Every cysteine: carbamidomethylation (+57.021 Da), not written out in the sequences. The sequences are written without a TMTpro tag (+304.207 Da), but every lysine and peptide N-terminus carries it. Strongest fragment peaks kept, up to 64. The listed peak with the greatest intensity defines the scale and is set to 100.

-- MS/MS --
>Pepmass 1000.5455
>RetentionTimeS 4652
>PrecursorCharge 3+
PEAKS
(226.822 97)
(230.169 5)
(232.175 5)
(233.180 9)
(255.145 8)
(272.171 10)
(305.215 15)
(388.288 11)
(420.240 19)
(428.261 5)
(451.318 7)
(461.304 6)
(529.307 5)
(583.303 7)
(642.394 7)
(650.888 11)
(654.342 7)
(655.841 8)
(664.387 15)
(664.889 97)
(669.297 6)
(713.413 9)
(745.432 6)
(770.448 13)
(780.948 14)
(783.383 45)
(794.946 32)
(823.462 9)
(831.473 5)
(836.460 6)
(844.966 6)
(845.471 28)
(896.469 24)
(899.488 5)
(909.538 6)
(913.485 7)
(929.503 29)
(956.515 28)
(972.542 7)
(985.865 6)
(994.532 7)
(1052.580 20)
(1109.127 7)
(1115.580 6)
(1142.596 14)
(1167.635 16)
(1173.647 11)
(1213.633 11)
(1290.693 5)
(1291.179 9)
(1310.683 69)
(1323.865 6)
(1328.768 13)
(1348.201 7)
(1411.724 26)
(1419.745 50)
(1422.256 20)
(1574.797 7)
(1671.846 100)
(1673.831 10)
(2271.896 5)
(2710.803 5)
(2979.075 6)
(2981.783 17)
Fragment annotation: y2+ at 272.171, y4+ at 428.261, y5+ at 529.307, y6+ at 642.394, y7+ at 770.448, y8+ at 899.488, y9+ at 956.515, y10+ at 1142.596, y11+ at 1213.633, y12+ at 1310.683, y12++ at 655.841, y13+ at 1411.724, y14+ at 1574.797, y15+ at 1671.846, y16++ at 1052.580, y17++ at 1109.127, y18++ at 1173.647, y20++ at 1290.693, b1+ at 420.240, b2+ at 583.303, b3+ at 654.342, b4+ at 783.383, b5+ at 896.469, b6+ at 1328.768, b6++ at 664.889, b7++ at 713.413, b8++ at 794.946, b9++ at 845.471, b11++ at 929.503, b14++ at 1115.580, y2-NH3+ at 255.145, b9-H2O++ at 836.460, precursor-H2O+++ at 994.532, int PAWGEQ at 669.297, whole tag at 305.215
Hits:
- DYAEIKPYTPAWGEQITGVPR	0.99
Formula: C126[13C]14H213N29[15N]4O39; Precursor mass error: +3.2 ppm; Share of listed intensity explained: 65%; Backbone bonds with an ion: 18 of 20; Measured neutral mass: 2998.615 Da; Residues the ladder does not order: G18-V19, P20-R21

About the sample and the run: Proteolytic enzyme: trypsin. Instrument for these spectra: Orbitrap Fusion Lumos.